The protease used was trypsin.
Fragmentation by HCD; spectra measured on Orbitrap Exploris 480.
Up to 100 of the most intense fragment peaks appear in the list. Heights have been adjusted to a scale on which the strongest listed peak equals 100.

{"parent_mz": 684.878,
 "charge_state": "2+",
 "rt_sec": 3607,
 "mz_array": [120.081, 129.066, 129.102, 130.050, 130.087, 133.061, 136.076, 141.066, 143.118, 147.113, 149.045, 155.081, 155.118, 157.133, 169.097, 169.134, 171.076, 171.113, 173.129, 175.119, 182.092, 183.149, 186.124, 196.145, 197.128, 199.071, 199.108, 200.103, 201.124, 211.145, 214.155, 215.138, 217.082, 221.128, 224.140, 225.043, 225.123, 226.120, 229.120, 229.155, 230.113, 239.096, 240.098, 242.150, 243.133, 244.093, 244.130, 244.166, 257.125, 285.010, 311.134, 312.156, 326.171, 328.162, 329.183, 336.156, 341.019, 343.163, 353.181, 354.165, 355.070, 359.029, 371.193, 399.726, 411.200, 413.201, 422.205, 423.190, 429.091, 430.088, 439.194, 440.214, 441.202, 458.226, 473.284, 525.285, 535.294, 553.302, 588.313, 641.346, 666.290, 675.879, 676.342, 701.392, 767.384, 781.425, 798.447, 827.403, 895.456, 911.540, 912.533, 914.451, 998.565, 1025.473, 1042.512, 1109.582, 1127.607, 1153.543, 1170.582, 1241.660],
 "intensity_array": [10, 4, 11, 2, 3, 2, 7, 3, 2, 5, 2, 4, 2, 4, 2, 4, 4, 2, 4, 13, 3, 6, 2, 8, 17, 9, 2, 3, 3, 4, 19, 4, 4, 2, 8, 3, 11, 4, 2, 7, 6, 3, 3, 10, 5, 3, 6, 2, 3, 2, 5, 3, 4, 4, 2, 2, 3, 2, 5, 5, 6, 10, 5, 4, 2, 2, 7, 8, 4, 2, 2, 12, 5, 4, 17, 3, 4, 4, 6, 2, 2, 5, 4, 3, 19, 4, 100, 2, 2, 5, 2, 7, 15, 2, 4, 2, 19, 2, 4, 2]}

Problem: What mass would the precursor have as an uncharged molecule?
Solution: That works out to 1367.741 Da: (m/z − 1.00728) × 2.

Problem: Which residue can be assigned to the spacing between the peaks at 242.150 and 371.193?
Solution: gap=129.043; residue=glutamate (E); residue mass=129.043

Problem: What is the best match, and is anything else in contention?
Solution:
1) QLESIPIDAQVR | 0.99

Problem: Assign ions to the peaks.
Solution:
173.129  internal SI-CO
175.119  y1
183.149  internal IP-CO
199.071  internal ES-H2O
200.103  internal AQ
201.124  internal SI
211.145  internal IP
214.155  a2
215.138  internal LE-CO
217.082  internal ES
224.140  b2-H2O
225.123  b2-NH3
229.120  internal ID
242.150  b2
243.133  internal LE
326.171  internal PID
353.181  b3-H2O
354.165  b3-NH3
371.193  b3
399.726  y7++
440.214  b4-H2O
441.202  b4-NH3
458.226  b4
473.284  y4
553.302  b5-H2O
588.313  y5
675.879  precursor-H2O++
701.392  y6
781.425  y7-NH3
798.447  y7
911.540  y8
998.565  y9
1127.607  y10

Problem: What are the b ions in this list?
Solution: b2, b3 and b4.

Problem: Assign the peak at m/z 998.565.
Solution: m/z 998.565: y9, the last 9 residues (SIPIDAQVR), charge 1+.

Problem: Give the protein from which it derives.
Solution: Aspartic proteinase (APR1, A0ABP0E137, Sporothrix epigloea), residues 34 to 45.